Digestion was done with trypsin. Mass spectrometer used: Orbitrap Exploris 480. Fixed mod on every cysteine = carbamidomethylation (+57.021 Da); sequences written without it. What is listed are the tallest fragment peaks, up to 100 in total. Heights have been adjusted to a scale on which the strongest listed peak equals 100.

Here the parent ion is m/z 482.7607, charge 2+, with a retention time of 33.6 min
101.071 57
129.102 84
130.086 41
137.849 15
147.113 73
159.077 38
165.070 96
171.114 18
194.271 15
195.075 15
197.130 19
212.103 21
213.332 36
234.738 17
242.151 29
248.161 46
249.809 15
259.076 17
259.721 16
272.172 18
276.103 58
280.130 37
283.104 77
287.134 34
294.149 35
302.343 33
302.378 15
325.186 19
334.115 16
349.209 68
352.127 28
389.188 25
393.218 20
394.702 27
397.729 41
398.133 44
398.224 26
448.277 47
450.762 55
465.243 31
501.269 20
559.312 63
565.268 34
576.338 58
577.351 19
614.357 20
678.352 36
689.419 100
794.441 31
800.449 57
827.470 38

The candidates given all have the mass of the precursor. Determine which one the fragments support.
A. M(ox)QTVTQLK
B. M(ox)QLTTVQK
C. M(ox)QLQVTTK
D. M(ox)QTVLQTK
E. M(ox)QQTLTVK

M(ox)QLQVTTK (C).

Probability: 99%
Peak annotations: 101.071 [Q immonium] | 129.102 [y1-H2O] | 130.086 [y1-NH3] | 147.113 [y1] | 212.103 [b2-CH4SO] | 248.161 [y2] | 259.076 [b2-NH3] | 276.103 [b2] | 325.186 [b3-CH4SO] | 349.209 [y3] | 389.188 [b3] | 448.277 [y4] | 450.762 [parent-CH4SO++] | 559.312 [y5-NH3] | 576.338 [y5] | 689.419 [y6] | 800.449 [y7-NH3]